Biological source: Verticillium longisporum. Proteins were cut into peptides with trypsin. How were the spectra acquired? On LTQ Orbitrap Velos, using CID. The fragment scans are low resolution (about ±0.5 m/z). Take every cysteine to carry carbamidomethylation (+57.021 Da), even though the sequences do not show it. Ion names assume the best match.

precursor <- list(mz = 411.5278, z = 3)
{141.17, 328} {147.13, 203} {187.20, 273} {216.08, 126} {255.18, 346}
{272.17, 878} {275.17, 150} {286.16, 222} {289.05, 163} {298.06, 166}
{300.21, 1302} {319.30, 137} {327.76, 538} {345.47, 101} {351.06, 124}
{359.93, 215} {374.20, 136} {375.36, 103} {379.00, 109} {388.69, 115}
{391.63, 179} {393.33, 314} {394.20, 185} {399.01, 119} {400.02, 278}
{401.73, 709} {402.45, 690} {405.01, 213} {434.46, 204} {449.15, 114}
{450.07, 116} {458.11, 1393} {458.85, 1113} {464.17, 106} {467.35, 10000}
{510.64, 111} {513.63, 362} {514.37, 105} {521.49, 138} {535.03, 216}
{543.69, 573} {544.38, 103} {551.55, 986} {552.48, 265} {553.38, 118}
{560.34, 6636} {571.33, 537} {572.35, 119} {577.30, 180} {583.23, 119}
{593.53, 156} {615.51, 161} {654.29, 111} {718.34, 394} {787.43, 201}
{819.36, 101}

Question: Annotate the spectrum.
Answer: y1 +K at 147.13; y5 at 571.33; y5²⁺ at 286.16; y6 +F at 718.34; y6²⁺ at 359.93; y8²⁺ +NT at 467.35; y9²⁺ +W at 560.34; b2 +LW at 300.21; b9²⁺ at 543.69; y9-H2O²⁺ at 551.55; a2 at 272.17; b7²⁺ or y8-H2O²⁺ at 458.11; y5 M+1 at 572.35

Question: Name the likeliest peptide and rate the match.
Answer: LWNTFHDGDK (almost certain)

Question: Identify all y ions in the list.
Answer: y1, y5, y6, y8 and y9.

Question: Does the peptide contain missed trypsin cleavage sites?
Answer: No missed sites.